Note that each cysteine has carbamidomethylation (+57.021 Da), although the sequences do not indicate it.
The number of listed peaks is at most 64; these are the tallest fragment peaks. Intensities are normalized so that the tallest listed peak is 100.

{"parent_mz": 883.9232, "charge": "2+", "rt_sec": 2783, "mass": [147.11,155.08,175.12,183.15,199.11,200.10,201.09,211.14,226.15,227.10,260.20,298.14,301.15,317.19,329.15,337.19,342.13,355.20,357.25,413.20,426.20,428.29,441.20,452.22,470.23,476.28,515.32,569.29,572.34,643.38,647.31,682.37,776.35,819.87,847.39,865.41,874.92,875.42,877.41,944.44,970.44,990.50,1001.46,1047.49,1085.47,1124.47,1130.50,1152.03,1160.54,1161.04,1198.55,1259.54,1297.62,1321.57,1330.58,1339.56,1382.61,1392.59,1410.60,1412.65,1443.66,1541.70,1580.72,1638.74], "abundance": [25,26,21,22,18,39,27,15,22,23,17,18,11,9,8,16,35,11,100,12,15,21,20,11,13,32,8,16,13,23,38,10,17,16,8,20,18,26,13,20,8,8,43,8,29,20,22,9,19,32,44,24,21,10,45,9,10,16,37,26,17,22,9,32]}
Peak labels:
- y1, 147.11
- y2, 260.20
- y3, 357.25
- y4, 428.29
- y5, 515.32
- y6, 572.34
- y7, 643.38
- y10, 970.44
- y11, 1085.47
- y12, 1198.55
- y13, 1297.62
- y14, 1412.65
- y15, 1541.70
- y16, 1638.74
- y16²⁺, 819.87
- b2, 226.15
- b3, 355.20
- b4, 470.23
- b5, 569.29
- b6, 682.37
- b10, 1124.47
- b13, 1339.56
- b14, 1410.60
- b3-H2O, 337.19
- b4-H2O, 452.22
- b13-H2O, 1321.57
- b14-H2O, 1392.59
- p-H2O²⁺, 874.92
- p-NH3²⁺, 875.42
- int PL-CO, 183.15
- int PE-CO, 199.11
- int PL, 211.14
- int PE, 227.10
- int PED, 342.13
- int PEDV, 441.20
Sequence: KPEDVLDD[Dehydrated]DDAGSAPLK
Probability correct: 30%
Close rivals: KPEDVLDDD[Dehydrated]DAGSAPLK (prob. 25%); KPEDVLDDDD[Dehydrated]AGSAPLK (prob. 25%); KPEDVLD[Dehydrated]DDDAGSAPLK (prob. 5%)
These differ only in where the modification sits.
From protein: Basigin (BSG, P35613) | Organism: Homo sapiens | Precursor neutral mass: 1765.832 Da

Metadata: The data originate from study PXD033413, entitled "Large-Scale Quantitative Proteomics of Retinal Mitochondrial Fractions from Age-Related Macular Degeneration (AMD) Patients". Sample: Homo sapiens. Sample details: material: retinal pigment epithelium, organelle-enriched fraction; clinical group: early AMD (Minnesota Grading System stage 2). Proteins were proteolysed with trypsin. For these measurements the instrument was Orbitrap Fusion Lumos.